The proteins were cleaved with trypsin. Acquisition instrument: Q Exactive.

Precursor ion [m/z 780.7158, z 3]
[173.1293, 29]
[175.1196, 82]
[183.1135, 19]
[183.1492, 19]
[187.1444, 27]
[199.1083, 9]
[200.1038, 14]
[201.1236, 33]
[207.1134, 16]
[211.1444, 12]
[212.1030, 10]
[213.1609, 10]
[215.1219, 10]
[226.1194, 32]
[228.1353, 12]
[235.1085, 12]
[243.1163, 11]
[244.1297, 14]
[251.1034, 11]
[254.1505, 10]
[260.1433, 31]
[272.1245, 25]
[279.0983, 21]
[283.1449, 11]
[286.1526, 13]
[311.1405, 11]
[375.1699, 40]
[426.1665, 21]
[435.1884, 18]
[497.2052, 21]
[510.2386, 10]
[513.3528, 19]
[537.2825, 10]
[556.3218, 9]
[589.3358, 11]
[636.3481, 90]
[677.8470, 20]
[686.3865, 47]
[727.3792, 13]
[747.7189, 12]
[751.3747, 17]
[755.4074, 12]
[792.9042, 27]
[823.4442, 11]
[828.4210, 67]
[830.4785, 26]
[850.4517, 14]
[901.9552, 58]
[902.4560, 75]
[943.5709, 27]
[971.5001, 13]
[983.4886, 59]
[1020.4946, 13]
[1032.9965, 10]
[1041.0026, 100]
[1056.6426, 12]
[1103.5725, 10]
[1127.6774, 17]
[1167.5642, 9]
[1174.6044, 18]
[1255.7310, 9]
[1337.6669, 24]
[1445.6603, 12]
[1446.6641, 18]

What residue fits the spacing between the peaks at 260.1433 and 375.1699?
Subtraction gives 115.0266, which matches the residue mass of aspartate (D) (115.0269).

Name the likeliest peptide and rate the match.
MKDYFAMVYANRVDVYAQR (very high, 99%)

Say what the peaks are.
y1+ at 175.12; internal AQ at 200.10; internal YA-CO at 207.11; internal YA at 235.11; b2-NH3+ at 243.12; internal KD at 244.13; internal DY-CO at 251.10; b2+ at 260.14; internal DY at 279.10; internal YF-CO at 283.14; y2-NH3+ at 286.15; internal YF at 311.14; b3+ at 375.17; internal DYF at 426.17; b7-H2O++ at 435.19; internal DYFA at 497.21; y4+ at 537.28; y5+ at 636.35; y11++ at 677.85; y12++ at 727.38; y6+ at 751.37; y13++ at 792.90; y14++ at 828.42; y7+ at 850.45; y15++ at 901.96; y15++ 13C at 902.46; y16++ at 983.49; y17++ at 1041.00; y10-NH3+ at 1174.60; y11-NH3+ at 1337.67